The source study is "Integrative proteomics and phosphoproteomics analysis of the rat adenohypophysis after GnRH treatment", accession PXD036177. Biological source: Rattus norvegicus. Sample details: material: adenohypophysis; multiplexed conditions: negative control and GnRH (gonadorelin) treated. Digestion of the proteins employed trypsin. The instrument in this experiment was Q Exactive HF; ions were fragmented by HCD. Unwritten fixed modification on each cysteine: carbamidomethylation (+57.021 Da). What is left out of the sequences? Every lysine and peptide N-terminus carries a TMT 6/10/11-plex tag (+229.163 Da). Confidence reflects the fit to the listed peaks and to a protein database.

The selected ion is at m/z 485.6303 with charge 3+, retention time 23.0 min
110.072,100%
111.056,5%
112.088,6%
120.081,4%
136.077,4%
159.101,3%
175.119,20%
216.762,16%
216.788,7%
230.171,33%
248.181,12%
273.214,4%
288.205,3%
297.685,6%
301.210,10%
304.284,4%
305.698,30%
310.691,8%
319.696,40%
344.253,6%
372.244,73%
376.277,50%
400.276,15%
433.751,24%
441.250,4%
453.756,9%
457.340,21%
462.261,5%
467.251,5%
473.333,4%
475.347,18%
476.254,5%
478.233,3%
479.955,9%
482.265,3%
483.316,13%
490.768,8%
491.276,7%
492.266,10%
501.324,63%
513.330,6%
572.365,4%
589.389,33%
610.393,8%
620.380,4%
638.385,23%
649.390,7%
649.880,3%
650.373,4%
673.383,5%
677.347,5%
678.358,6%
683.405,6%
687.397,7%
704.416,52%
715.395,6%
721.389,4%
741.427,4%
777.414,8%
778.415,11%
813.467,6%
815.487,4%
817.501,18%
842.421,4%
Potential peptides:
  AVTHLN[Deamidated]NVK (99%)
Precursor error: +2.2 ppm | Bond coverage: 8 of 8 | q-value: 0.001 | Measured neutral mass: 1453.869 Da
Fragment assignments:
110.072	imm(H)
230.171	intact tag
273.214	a1
301.210	b1
310.691	b4-H2O^2
319.696	b4^2
376.277	y1
400.276	b2
433.751	b6^2
473.333	a3
475.347	y2
479.955	precursor-NH3^3
482.265	b7-NH3^2
483.316	b3-H2O
501.324	b3
572.365	y3-NH3
589.389	y3
610.393	a4
620.380	b4-H2O
638.385	b4
687.397	y4-NH3
704.416	y4
817.501	y5